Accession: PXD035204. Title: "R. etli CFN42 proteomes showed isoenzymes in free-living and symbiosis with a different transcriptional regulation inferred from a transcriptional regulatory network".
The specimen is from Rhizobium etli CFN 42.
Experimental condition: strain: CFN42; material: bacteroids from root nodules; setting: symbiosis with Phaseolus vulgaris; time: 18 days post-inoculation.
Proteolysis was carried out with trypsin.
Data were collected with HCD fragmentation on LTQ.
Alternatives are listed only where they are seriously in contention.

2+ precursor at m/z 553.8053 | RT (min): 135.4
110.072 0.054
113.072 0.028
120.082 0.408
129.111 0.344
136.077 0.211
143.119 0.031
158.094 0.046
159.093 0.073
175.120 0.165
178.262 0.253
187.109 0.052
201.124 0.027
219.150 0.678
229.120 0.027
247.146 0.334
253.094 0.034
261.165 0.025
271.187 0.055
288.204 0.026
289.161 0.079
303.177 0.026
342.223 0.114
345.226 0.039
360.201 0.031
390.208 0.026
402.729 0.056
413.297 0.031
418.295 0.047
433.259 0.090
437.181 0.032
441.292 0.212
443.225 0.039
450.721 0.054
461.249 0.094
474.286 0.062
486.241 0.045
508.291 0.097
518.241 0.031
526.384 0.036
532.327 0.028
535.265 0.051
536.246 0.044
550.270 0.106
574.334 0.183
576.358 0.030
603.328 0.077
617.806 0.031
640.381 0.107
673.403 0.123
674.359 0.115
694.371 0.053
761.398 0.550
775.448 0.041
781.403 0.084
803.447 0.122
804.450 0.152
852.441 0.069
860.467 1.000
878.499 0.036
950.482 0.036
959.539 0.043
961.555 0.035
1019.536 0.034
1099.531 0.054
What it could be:
1) FVVSAEWLR (high, 99%)
Modifications: none
Elemental formula: C53H79N13O13
Matched intensity: 50%
Bonds covered: 8 of 8
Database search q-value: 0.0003
From protein: 3-mercaptopyruvate sulfurtransferase (sseA, Q2K9B8)
Ion assignments:
  860.47 y(7)
  219.15 a(2)
  761.40 y(6)
  120.08 imm(F)
  247.15 b(2)
  175.12 y(1)
  674.36 y(5)
  603.33 y(4)
  159.09 imm(W)
  474.29 y(3)
  187.11 int. VS
  158.09 y(1)-NH3
  959.54 y(8)
  288.20 y(2)